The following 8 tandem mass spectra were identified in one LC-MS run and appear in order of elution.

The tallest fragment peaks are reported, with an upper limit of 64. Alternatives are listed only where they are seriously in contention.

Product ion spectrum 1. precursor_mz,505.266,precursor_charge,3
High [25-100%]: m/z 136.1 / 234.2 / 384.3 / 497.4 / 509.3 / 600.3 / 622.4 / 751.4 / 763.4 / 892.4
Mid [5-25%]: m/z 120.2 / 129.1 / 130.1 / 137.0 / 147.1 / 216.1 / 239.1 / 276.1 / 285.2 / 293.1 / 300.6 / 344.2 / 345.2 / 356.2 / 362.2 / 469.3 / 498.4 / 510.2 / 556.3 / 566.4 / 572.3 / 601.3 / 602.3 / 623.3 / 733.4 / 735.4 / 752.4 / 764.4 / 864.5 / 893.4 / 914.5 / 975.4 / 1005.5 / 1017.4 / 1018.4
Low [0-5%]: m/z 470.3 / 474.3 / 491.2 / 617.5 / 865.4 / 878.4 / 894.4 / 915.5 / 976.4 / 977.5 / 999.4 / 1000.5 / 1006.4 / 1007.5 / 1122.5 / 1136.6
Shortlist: {"RQVLCYELFQSK": 0.90}
Taxon: Homo sapiens
Peak assignments:
- 120.2: immonium F
- 129.1: a1+ or y1-H2O+
- 136.1: immonium Y
- 147.1: y1+
- 216.1: y2-H2O+
- 234.2: y2+
- 285.2: b2+
- 300.6: b5++
- 344.2: y3-H2O+
- 345.2: y3-NH3+
- 356.2: a3+
- 362.2: y3+
- 384.3: b3+
- 469.3: a4+
- 491.2: y4-H2O+
- 497.4: b4+
- 498.4: b4+ isotope
- 509.3: y4+
- 510.2: y4+ isotope
- 572.3: a5+
- 600.3: b5+
- 601.3: b5+ isotope
- 622.4: y5+
- 623.3: y5+ isotope
- 733.4: y6-H2O+
- 751.4: y6+
- 752.4: y6+ isotope
- 763.4: b6+
- 764.4: b6+ isotope
- 892.4: b7+
- 893.4: b7+ isotope
- 914.5: y7+
- 915.5: y7+ isotope
- 999.4: y8-H2O+
- 1000.5: y8-H2O+ isotope
- 1005.5: b8+
- 1006.4: b8+ isotope
- 1017.4: y8+
- 1018.4: y8+ isotope

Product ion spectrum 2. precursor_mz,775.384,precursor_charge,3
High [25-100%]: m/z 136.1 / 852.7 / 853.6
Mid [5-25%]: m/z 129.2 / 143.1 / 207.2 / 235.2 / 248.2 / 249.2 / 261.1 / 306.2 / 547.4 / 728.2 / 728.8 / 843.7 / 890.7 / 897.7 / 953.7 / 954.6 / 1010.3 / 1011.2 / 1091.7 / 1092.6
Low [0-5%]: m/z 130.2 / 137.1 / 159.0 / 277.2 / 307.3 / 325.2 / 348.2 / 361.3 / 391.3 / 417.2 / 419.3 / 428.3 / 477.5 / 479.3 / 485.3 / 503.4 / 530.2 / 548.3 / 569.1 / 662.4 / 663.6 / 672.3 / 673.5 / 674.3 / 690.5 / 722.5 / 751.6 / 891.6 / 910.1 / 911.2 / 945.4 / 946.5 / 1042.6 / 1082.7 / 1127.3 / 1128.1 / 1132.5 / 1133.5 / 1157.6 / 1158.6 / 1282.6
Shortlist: {"AAYLSDPRAPPCEYKDWLTK": 0.90}
Taxon: Homo sapiens
Peak assignments:
- 129.2: y1-H2O+
- 136.1: immonium Y
- 143.1: b2+
- 159.0: immonium W
- 248.2: y2+
- 306.2: b3+
- 361.3: y3+
- 391.3: a4+
- 419.3: b4+
- 547.4: y4+
- 548.3: y4+ isotope
- 662.4: y5+
- 728.2: y18+++
- 843.7: y14-H2O++
- 852.7: y14++
- 910.1: y15++
- 953.7: y16++
- 1010.3: y17++
- 1042.6: b10+
- 1091.7: y18++
- 1127.3: y19++
- 1282.6: y10+

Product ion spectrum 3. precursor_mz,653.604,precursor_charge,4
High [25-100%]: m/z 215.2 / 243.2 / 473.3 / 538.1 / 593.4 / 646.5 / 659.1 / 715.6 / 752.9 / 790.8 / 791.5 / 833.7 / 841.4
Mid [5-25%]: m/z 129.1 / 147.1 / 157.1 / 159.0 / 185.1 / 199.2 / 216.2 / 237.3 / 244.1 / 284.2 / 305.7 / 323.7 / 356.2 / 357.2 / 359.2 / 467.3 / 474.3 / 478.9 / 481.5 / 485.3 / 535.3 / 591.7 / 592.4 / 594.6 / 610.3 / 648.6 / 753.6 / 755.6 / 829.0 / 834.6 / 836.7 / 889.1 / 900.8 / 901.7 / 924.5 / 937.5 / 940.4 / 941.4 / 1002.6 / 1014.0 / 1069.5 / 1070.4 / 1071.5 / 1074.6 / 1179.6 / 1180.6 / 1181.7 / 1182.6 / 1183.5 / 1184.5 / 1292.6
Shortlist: {"IEILWRPLTGHLLEVCQHPNSR": 0.90}
Taxon: Homo sapiens
Peak assignments:
- 157.1: y1-H2O+
- 159.0: immonium W
- 215.2: a2+
- 237.3: y4++
- 243.2: b2+
- 305.7: y5++
- 356.2: b3+
- 359.2: y3-NH3+
- 473.3: y4+
- 474.3: y4+ isotope
- 535.3: y9++
- 610.3: y5+
- 648.6: y11++
- 659.1: b11++
- 715.6: b12++
- 752.9: y19+++
- 790.8: y20+++
- 833.7: y21+++
- 836.7: b14++
- 841.4: y7+
- 900.8: y16++
- 937.5: b16++
- 940.4: y8+
- 941.4: y8+ isotope
- 1069.5: y9+
- 1179.6: b10+
- 1180.6: b10+ isotope
- 1182.6: y10+
- 1183.5: y10+ isotope

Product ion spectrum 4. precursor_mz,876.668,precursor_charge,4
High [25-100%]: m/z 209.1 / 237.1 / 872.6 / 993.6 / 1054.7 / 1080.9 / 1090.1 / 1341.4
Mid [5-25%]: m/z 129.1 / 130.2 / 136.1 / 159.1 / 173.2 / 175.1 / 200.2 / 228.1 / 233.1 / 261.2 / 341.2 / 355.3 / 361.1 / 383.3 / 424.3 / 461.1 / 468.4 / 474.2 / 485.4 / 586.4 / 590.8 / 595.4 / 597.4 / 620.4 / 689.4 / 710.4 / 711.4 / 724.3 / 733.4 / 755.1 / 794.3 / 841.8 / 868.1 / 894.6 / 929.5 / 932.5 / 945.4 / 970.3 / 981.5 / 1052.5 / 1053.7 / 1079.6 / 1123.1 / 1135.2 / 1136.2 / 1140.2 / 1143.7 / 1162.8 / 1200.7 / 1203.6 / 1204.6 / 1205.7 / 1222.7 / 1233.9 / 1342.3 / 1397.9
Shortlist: {"HVCQEIISEWDEQERIAQEKAEQESGLYR": 0.90}
Taxon: Homo sapiens
Peak assignments:
- 136.1: immonium Y
- 159.1: immonium W
- 175.1: y1+
- 209.1: a2+
- 237.1: b2+
- 468.4: b4+
- 590.8: y10++
- 595.4: y5+
- 597.4: b5+
- 710.4: b6+
- 711.4: b6+ isotope
- 724.3: y6+
- 755.1: y13++
- 894.6: y22+++
- 981.5: y8+
- 1052.5: y9+
- 1090.1: y27+++
- 1123.1: y28+++
- 1140.2: y19++
- 1162.8: b19++
- 1341.4: y22++
- 1397.9: y23++

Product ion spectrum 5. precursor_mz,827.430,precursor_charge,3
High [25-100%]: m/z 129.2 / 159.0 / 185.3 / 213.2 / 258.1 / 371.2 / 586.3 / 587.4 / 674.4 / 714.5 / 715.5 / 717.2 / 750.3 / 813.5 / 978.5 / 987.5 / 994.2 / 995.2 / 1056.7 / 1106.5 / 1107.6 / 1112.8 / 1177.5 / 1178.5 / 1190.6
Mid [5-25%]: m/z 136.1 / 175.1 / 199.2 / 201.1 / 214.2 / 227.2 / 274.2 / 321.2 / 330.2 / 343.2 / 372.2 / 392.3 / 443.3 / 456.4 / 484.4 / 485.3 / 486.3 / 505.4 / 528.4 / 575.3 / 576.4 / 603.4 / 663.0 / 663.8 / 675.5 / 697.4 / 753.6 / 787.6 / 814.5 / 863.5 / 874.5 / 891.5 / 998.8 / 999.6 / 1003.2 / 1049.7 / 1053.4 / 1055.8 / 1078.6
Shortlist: {"SAVLISSKPGCFIAGADINMLAACK": 0.90}
Taxon: Homo sapiens
Peak assignments:
- 159.0: b2+
- 258.1: b3+
- 321.2: y3+
- 343.2: a4+
- 371.2: b4+
- 372.2: b4+ isotope
- 392.3: y4+
- 484.4: b5+
- 505.4: y5+
- 750.3: y7+
- 863.5: y8+
- 978.5: y9+
- 998.8: y20++
- 1055.8: y21++
- 1106.5: y11+
- 1107.6: y11+ isotope
- 1177.5: y12+
- 1178.5: y12+ isotope
- 1190.6: b12+

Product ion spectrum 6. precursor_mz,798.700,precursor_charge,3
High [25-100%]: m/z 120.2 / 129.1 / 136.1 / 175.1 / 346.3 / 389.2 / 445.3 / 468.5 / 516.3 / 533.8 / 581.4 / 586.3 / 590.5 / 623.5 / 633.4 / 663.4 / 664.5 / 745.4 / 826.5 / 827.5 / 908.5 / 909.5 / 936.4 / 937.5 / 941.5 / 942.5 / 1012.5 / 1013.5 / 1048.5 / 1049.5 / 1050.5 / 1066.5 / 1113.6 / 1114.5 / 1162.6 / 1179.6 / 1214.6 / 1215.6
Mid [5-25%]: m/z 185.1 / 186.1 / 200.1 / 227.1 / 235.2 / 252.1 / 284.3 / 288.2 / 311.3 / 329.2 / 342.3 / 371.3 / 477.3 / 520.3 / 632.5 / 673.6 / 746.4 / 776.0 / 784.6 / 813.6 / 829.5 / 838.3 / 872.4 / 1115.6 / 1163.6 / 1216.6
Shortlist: {"SSSSSSASCNVVGSSLSSFGVSGASR": 0.90}
Taxon: Homo sapiens
Peak assignments:
- 120.2: immonium F
- 175.1: y1+ or b2+
- 477.3: y5+
- 633.4: y7+
- 872.4: b19-H2O++
- 936.4: y20++

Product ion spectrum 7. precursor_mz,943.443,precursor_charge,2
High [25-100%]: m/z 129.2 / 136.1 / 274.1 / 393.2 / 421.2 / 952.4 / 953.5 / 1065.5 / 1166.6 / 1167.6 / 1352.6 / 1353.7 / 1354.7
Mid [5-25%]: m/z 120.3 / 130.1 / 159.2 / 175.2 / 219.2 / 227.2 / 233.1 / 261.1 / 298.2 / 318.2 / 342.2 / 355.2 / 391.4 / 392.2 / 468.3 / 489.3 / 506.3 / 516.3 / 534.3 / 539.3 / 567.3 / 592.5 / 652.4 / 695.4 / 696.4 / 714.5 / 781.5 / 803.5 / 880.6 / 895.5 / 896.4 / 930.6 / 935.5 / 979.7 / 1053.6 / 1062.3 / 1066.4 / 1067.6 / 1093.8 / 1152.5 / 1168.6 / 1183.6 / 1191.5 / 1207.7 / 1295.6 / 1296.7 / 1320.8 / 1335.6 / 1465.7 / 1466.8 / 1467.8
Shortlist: {"TGDFLGETIGNELFNCR": 0.90}
Taxon: Homo sapiens
Peak assignments:
- 159.2: b2+
- 175.2: y1+
- 261.1: y2-NH3+
- 274.1: b3+
- 392.2: y3+
- 393.2: a4+
- 421.2: b4+
- 506.3: a5+
- 516.3: b5-H2O+
- 534.3: b5+
- 539.3: y4+
- 652.4: y5+
- 781.5: y6+
- 895.5: y7+
- 896.4: y7+ isotope
- 952.4: y8+
- 953.5: y8+ isotope
- 1065.5: y9+
- 1066.4: y9+ isotope
- 1166.6: y10+
- 1167.6: y10+ isotope
- 1295.6: y11+
- 1296.7: y11+ isotope
- 1335.6: y12-NH3+
- 1352.6: y12+
- 1353.7: y12+ isotope
- 1465.7: y13+
- 1466.8: y13+ isotope

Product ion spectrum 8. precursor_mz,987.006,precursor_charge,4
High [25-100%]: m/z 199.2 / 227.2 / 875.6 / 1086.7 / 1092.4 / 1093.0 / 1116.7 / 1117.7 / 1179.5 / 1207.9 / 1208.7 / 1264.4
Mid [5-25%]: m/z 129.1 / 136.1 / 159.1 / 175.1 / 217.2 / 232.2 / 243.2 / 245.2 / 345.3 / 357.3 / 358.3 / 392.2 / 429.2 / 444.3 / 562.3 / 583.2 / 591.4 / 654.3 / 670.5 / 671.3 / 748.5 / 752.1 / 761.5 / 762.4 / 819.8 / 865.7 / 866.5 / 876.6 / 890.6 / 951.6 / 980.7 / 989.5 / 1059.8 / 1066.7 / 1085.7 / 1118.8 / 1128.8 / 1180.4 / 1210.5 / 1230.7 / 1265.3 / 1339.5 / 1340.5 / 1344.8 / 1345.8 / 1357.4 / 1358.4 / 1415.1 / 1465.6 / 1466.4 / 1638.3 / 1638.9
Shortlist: {"ILMANGAPFTTDWLGTSPLHLAAQYGHYSTTEVLLR": 0.90}
Modified residues: none
Calculated mass: 3943.9931 Da
Taxon: Homo sapiens
Peak assignments:
- 136.1: immonium Y
- 159.1: immonium W
- 175.1: y1+
- 199.2: a2+
- 227.2: b2+
- 358.3: b3+
- 429.2: b4+
- 654.3: b7-NH3+
- 1092.4: y29+++
- 1128.8: y20++
- 1179.5: y21++
- 1207.9: y22++
- 1264.4: y23++
- 1357.4: y24++
- 1415.1: y25++
- 1465.6: y26++
- 1638.3: y29++

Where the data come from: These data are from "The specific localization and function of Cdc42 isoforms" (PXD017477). Taxon: Homo sapiens. The study asks whether the two splice isoforms of CDC42, the ubiquitous (CDC42u) and the brain isoform (CDC42b), bind different partners. GFP-tagged constitutively active forms of each isoform, and a GFP-only control, were expressed in HEK cells and pulled down with GFP-Trap beads. Co-precipitated proteins were identified by LC-MS/MS with 4 replicates per condition. The sample: strain: HEK; material: cell lysate; extract: GFP-Trap immunoprecipitation, on-bead trypsin/LysC digest; time: 2 days after transfection. The sample was digested using trypsin. Instrument = Orbitrap Fusion; fragmentation = HCD. MS2 resolution: low (0.5 m/z tolerance).